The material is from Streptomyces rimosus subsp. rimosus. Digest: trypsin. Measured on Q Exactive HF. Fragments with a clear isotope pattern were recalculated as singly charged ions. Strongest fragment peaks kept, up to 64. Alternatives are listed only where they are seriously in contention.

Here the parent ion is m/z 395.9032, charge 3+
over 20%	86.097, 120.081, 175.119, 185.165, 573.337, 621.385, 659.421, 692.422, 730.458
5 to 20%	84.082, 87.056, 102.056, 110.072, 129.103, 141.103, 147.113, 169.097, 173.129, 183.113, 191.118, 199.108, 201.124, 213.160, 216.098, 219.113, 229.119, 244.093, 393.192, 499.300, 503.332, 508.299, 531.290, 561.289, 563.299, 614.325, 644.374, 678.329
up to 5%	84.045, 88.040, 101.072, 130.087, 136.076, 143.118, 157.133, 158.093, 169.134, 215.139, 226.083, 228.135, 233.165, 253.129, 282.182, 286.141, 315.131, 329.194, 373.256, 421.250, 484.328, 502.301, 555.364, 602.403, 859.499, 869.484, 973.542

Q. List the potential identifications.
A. VLNEAGVSLKR
Match confidence: near certain

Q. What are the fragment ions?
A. 84.045 imm E-H2O; 84.082 imm K-NH3; 86.097 imm L/I; 87.056 imm N; 102.056 imm E; 158.093 y1-NH3; 175.119 y1; 185.165 a2; 213.160 b2; 228.135 int. AGV; 315.131 int. NEA; 421.250 y8-H2O²⁺; 503.332 y4; 602.403 y5; 659.421 y6; 730.458 y7; 859.499 y8; 973.542 y9

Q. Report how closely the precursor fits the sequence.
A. That is an error of 0.0 ppm, since the calculated m/z is 395.9032.

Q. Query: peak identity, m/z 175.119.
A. At m/z 175.119 the ion is y1, which denotes the last residue (R), charge 1+.

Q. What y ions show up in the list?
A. y1, y4, y5, y6, y7, y8 and y9.